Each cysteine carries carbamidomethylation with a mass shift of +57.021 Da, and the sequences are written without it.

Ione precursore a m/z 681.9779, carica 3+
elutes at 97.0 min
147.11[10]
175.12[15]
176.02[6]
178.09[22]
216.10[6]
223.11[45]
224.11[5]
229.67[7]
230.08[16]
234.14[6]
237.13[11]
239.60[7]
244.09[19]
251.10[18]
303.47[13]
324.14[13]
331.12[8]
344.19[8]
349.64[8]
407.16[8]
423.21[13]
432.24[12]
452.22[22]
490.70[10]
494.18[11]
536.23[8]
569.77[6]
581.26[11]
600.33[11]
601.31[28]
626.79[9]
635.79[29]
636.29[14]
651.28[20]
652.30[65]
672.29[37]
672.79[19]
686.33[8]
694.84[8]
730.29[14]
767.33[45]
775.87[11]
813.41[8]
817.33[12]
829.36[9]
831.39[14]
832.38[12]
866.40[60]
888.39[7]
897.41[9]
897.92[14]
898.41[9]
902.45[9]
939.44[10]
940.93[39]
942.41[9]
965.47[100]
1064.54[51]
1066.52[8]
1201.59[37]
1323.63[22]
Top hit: YSDQYWHVVVDAENYR
Probability correct: 0.99
Modifications: none; Formula: C93H126N24O29; Intensity explained: 61%; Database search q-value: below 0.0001; Protein match: RNA-binding protein KhpB (khpB, A0ABM5M374); Position in protein: 124-139; Protein's organism: Bacillus atrophaeus; Measured neutral mass: 2042.912 Da
Ions assigned:
965.47	y8
652.30	y5
866.40	y7
1064.54	y9
767.33	y6
223.11	a2
940.93	y15^2+
1201.59	y10
601.31	y10^2+
452.22	y3
244.09	internal-DQ
251.10	b2
175.12	y1
831.39	y13-NH3^2+
324.14	internal-WH
423.21	internal-WHV
775.87	y12^2+
581.26	y4
494.18	b4
237.13	internal-HV
490.70	b7^2+
897.41	y14^2+
407.16	internal-DQY
331.12	internal-SDQ
888.39	y14-H2O^2+
216.10	internal-DQ-CO

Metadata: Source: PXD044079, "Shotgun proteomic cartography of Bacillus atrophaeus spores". Taxonomy: Bacillus atrophaeus ATCC 9372. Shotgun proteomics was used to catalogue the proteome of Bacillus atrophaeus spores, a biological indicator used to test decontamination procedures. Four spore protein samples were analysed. Sample conditions: strain: ATCC 9372; material: spores; extract: SDS-PAGE single band, trypsin digest. The enzyme used for digestion was trypsin. Spectra were acquired on Q Exactive HF.